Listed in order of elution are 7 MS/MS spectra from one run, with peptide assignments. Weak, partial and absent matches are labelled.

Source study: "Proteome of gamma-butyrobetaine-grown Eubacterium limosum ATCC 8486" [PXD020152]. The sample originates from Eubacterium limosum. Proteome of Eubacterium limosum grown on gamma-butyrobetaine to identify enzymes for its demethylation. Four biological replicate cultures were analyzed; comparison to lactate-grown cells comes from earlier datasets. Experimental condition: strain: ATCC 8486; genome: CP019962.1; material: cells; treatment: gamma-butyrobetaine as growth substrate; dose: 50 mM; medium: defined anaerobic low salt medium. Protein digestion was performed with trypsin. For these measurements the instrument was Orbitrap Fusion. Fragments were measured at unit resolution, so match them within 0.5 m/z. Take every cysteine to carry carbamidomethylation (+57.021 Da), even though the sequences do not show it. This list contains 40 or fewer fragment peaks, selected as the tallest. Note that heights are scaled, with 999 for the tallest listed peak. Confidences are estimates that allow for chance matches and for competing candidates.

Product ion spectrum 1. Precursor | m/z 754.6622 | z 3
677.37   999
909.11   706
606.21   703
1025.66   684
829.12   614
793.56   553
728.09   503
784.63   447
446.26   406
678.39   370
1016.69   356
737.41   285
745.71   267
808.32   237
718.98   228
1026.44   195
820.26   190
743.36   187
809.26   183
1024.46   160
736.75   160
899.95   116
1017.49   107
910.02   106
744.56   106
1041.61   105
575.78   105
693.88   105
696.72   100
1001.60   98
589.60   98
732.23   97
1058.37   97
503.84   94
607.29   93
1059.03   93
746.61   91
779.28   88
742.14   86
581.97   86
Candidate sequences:
1. VLN(deam)GEHVDIMEDTMACPSDK - 75%
2. anything else - 25%
Ions assigned:
446.26: y4
606.21: y5
607.29: y5 isotope
677.37: y6 or b12^2+
718.98: b13-18^2+
728.09: b13^2+
793.56: b14^2+
808.32: y7
829.12: b15^2+
899.95: b16-18^2+
909.11: b16^2+
1024.46: y9
1025.66: y18^2+
1058.37: b19^2+

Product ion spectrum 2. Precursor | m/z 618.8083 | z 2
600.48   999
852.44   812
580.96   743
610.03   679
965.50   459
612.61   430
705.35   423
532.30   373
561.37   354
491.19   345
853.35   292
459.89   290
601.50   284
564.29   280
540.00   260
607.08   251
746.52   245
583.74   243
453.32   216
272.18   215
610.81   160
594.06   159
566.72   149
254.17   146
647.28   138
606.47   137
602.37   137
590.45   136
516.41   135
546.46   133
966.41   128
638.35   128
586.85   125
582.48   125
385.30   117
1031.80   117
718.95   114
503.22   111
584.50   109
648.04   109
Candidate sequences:
1. GTILFDVN(deam)NDK - 55%
2. GTILFDVNN(deam)DK - 40%
Localization is not certain.
Ions assigned for the first candidate:
254.17: b3-18
272.18: b3
385.30: b4
491.19: y4
532.30: b5
540.00: y9^2+
590.45: y5 or y10^2+
610.03: prec-18^2+
647.28: b6
705.35: y6
746.52: b7
852.44: y7
853.35: y7 isotope
965.50: y8
966.41: y8 isotope

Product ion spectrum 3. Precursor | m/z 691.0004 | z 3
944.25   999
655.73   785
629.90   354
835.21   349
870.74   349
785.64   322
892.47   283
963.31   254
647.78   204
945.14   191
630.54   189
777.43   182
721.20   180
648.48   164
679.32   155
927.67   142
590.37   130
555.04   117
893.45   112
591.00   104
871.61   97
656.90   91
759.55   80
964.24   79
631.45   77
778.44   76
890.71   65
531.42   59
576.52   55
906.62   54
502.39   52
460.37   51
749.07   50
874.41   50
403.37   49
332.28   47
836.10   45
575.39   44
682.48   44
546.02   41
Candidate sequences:
1. KALFAVEFSDADSDDEIAK - 99%
Modifications: none; Precursor mass error: +0.0 ppm; Termini: one end was not made by the enzyme
Ions assigned:
531.42: b5
546.02: b10-18^2+
555.04: b10^2+
575.39: y5
590.37: b11^2+
630.54: b6
631.45: b6 isotope
647.78: b12^2+ or y12-18^2+
682.48: b13-18^2+
721.20: y13^2+
749.07: b14^2+
759.55: b7
777.43: y7
778.44: y7 isotope
870.74: b16^2+
874.41: y8-18
892.47: y8
893.45: y8 isotope
906.62: b8
927.67: b17^2+ or y17-18^2+

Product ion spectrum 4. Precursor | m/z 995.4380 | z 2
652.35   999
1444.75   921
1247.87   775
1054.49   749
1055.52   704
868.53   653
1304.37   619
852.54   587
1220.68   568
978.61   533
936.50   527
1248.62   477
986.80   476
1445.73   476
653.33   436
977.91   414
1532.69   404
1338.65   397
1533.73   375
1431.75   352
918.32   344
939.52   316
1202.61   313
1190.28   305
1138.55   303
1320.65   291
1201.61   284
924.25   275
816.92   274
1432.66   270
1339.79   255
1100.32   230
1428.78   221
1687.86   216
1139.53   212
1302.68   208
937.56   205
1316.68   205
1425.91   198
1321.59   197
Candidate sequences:
1. GTDALTDDFN(deam)SSISFDQR - 99%
Modifications: deamidation on N10; Precursor mass error: +0.8 ppm
Ions assigned:
652.35: y5
653.33: y5 isotope
852.54: y7
936.50: b9
937.56: b9 isotope
939.52: y8
986.80: prec-18^2+
1054.49: y9
1138.55: b11
1139.53: b11 isotope
1201.61: y10
1316.68: y11
1320.65: b13-18
1338.65: b13
1339.79: b13 isotope
1431.75: y12
1432.66: y12 isotope
1532.69: y13
1533.73: y13 isotope
1687.86: b16

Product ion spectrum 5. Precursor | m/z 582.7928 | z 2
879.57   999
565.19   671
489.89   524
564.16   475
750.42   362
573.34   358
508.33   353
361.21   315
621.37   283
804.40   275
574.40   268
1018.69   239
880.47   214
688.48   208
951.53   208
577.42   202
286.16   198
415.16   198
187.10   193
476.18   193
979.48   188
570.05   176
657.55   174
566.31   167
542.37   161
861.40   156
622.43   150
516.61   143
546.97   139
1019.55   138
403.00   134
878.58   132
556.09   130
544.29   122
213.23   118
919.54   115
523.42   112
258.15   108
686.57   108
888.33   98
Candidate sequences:
1. N(deam)AVEEIFDVK - 98%
Modifications: deamidation on N1; Precursor mass error: +0.0 ppm
Ions assigned:
187.10: b2
258.15: a3
286.16: b3
361.21: y3
415.16: b4
489.89: y8^2+
508.33: y4
544.29: b5
573.34: prec-18^2+
621.37: y5
622.43: y5 isotope
750.42: y6
804.40: b7
879.57: y7
880.47: y7 isotope
919.54: b8

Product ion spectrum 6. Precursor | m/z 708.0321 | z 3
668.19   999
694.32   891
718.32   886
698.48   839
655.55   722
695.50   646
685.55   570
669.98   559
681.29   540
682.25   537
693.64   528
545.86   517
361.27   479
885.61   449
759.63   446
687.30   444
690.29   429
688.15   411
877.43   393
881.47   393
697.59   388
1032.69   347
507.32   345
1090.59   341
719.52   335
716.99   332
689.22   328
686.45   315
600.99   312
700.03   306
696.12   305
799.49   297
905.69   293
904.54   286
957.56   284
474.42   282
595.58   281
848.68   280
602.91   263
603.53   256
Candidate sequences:
1. KGGTFLLN(deam)TVWSVDELGER - 90%
Modifications: deamidation on N8; Precursor mass error: +0.1 ppm
Ions assigned:
361.27: y3
474.42: y4
545.86: y9^2+
595.58: y10^2+
603.53: y5
718.32: y6
719.52: y6 isotope
799.49: y7-18
881.47: b16^2+
904.54: y8
1032.69: b10
1090.59: y9

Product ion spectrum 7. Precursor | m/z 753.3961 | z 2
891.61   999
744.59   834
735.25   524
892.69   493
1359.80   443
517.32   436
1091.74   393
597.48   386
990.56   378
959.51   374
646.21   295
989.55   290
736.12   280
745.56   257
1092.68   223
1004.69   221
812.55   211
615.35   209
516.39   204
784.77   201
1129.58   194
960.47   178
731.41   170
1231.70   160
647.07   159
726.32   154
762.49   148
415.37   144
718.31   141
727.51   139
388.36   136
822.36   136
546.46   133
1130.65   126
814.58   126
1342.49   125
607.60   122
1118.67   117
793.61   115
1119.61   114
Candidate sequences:
1. DVAESIFNIQ(deam)LQK - 55%
2. DVAESIFN(deam)IQLQK - 40%
Localization is not certain.
Ions assigned for the first candidate:
388.36: y3
415.37: b4
517.32: y4
546.46: y9^2+
597.48: b6-18
615.35: b6
762.49: b7
891.61: y7
892.69: y7 isotope
989.55: b9
1004.69: y8
1091.74: y9
1092.68: y9 isotope
1118.67: b10
1231.70: b11
1359.80: b12